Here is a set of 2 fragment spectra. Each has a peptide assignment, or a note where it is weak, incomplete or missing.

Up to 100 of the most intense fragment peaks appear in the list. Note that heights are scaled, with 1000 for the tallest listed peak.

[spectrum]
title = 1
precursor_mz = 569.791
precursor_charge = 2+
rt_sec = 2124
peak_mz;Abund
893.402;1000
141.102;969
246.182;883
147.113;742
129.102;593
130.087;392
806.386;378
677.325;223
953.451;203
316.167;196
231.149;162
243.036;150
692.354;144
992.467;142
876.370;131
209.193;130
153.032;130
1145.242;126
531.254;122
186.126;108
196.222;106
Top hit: K(cam)FNTETDVK
Conf.: low
Competing matches: (cam)-KFNTETDVK, very low
From protein: Mitochondrial inner membrane m-AAA protease component YTA12 (YTA12, P40341); Organism: Saccharomyces cerevisiae
Labelled peaks for the first candidate:
893.402  b7
246.182  y2
147.113  y1
129.102  y1-H2O
130.087  y1-NH3
806.386  y7
677.325  b5
953.451  y8
316.167  b2-NH3
692.354  y6
992.467  b8
876.370  b7-NH3
531.254  b4-NH3

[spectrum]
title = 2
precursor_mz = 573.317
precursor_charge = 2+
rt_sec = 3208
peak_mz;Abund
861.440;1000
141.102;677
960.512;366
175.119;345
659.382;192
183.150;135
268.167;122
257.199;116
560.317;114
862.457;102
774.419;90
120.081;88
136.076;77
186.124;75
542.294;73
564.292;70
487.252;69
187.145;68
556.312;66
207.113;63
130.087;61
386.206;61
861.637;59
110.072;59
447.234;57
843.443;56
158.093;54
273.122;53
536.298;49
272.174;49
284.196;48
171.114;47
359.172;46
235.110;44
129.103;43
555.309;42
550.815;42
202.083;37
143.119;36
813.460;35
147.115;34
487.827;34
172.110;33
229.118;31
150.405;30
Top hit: K(cam)VSDVLNASR
Conf.: moderate
Competing matches: (cam)-KVSDVLNASR, very low
From protein: ATP synthase subunit 4, mitochondrial (ATP4, P05626); Organism: Saccharomyces cerevisiae
Labelled peaks for the first candidate:
861.440  y8
960.512  y9
175.119  y1
659.382  y6
268.167  b2-NH3
257.199  a2
560.317  y5
774.419  y7
487.252  b4
386.206  int(LNAS)
447.234  y4
843.443  y8-H2O
158.093  y1-NH3
273.122  int(NAS)
813.460  b7

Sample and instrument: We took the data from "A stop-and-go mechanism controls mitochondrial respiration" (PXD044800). Taxonomy: Saccharomyces cerevisiae. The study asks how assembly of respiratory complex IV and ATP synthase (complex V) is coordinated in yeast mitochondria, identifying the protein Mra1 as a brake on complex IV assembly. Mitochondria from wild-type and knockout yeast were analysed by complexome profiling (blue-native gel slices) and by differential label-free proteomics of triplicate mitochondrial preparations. Protein cleavage by trypsin. Instrument | Orbitrap Exploris 480.